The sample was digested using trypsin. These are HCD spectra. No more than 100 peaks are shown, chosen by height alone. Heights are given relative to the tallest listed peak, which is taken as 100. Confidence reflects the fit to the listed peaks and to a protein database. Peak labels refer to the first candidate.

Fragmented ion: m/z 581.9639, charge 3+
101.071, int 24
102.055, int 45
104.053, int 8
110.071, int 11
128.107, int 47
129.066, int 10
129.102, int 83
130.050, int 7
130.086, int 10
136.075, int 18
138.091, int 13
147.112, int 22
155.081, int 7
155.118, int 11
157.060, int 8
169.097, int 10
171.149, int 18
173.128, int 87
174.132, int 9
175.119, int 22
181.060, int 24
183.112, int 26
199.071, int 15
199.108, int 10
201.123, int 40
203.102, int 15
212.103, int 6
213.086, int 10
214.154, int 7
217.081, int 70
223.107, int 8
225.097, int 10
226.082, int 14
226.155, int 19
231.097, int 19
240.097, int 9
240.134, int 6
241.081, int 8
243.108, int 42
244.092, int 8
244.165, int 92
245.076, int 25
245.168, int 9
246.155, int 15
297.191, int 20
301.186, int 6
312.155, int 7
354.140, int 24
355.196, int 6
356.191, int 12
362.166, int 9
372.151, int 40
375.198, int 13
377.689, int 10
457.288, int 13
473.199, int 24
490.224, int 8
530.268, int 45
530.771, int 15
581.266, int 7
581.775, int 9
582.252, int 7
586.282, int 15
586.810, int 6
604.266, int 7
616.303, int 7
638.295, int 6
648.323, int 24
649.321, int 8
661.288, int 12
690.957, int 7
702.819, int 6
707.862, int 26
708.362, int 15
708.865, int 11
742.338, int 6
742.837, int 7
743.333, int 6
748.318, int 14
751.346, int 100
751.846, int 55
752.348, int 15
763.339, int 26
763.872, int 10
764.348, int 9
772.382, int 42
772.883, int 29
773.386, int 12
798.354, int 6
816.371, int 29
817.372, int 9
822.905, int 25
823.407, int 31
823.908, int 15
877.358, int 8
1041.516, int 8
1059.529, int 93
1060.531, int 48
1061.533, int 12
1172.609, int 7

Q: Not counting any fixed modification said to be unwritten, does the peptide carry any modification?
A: Yes. To be listed: deamidation on N10.

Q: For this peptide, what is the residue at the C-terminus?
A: K, lysine.

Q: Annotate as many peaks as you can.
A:
101.071	immonium Q
102.055	immonium E
129.102	y1-H2O
130.086	y1-NH3
147.112	y1
173.128	a2
174.132	a2 13C
183.112	b2-H2O
201.123	b2
226.155	y2-H2O
244.165	y2
245.168	y2 13C
297.191	PAK internal
312.155	b3-H2O
354.140	ENQ-H2O internal
355.196	y3-H2O
356.191	NQI internal
372.151	ENQ internal
473.199	TENQ internal
530.268	y10(2+)
530.771	y10(2+) 13C
586.282	PAKN(deam)SS internal
586.810	y11(2+)
648.323	y6
649.321	y6 13C
707.862	y13(2+)
708.362	y13(2+) 13C
708.865	y13(2+) 13C2
763.339	y7
763.872	y14-NH3(2+)
764.348	y7 13C
772.382	y14(2+)
772.883	y14(2+) 13C
773.386	y14(2+) 13C2
822.905	y15(2+)
823.407	y15(2+) 13C
823.908	y15(2+) 13C2
1041.516	y10-H2O
1059.529	y10
1060.531	y10 13C
1061.533	y10 13C2
1172.609	y11

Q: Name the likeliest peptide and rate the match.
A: VTENQIPAKN(deam)SSTEPK
Conf.: 99%
Other candidates: none in contention
Further peaks fit a co-eluting peptide: DEPERIEESGNDEAR (3+, m/z 582.59): y1 175.119, b2 245.076, y2 246.155, y3 375.198, y4 490.224, y5 604.266, y6 661.288, y7 748.318, y8 877.358